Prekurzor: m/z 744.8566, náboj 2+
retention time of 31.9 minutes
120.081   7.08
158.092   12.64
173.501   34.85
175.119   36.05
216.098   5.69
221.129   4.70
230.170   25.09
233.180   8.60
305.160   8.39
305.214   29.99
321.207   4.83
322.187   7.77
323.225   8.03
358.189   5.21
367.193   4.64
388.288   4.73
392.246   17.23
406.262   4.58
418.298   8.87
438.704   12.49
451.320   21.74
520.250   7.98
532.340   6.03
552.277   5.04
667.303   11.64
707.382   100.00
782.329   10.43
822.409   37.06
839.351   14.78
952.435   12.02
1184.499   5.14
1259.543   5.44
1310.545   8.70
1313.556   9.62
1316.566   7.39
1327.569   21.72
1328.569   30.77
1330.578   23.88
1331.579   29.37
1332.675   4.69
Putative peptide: [+304.2071]-SC[+57.0215]DDGLNTFR [confident]
Elemental formula: C55[13C]7H98N16[15N]2O22S; Theoretical neutral mass: 1487.6999 Da; Share of listed intensity explained: 52%; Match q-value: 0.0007; Protein match: Rho GTPase activating protein 23 (Arhgap23, F1M2D4); Protein's organism: Rattus norvegicus; Neutral mass: 1487.699 Da; Stretches of unproven order: N7-T8
What each peak is: 175.119 = y1; 322.187 = y2; 707.382 = y6; 822.409 = y7; 392.246 = b1; 552.277 = b2; 667.303 = b3; 782.329 = b4; 839.351 = b5; 952.435 = b6; 158.092 = y1-NH3; 305.160 = y2-NH3; 520.250 = y4-NH3; 216.098 = NT internal; 120.081 = Imm-F; 305.214 = whole tag

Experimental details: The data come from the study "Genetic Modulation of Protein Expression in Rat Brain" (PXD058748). Sample organism: Rattus norvegicus. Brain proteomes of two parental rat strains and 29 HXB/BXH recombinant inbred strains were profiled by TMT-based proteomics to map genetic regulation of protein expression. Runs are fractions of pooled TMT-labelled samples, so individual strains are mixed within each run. Sample details: material: whole brain. The digest was prepared with trypsin. Spectra were acquired by HCD fragmentation; the instrument was Orbitrap Fusion.